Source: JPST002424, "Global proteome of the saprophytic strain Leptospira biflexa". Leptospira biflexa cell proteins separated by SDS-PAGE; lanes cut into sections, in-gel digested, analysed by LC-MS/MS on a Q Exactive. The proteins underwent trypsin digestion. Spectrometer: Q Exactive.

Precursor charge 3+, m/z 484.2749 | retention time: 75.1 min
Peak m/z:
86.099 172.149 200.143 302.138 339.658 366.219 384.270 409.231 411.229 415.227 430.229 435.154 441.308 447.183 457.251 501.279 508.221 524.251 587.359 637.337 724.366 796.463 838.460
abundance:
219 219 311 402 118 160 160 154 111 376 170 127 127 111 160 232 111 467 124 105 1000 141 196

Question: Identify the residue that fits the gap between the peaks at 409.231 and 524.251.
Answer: The difference is 115.020, which corresponds to aspartate (D), residue mass 115.027.

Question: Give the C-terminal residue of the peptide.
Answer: Arginine, i.e. R.

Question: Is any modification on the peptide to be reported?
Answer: No modification to report.

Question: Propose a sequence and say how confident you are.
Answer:
1) KATEAILSLDSFR, 0.99

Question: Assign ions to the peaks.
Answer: 86.10 imm. L/I, 172.15 a2, 200.14 b2, 302.14 internal-ATE, 409.23 y3, 415.23 internal-TEAI, 430.23 b4, 501.28 b5, 524.25 y4, 637.34 y5, 724.37 y6, 796.46 b8-H2O

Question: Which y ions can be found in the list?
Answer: y3, y4, y5 and y6.

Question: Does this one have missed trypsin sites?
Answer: 1, on the C-terminal side of K1.

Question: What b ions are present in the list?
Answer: b2, b4 and b5.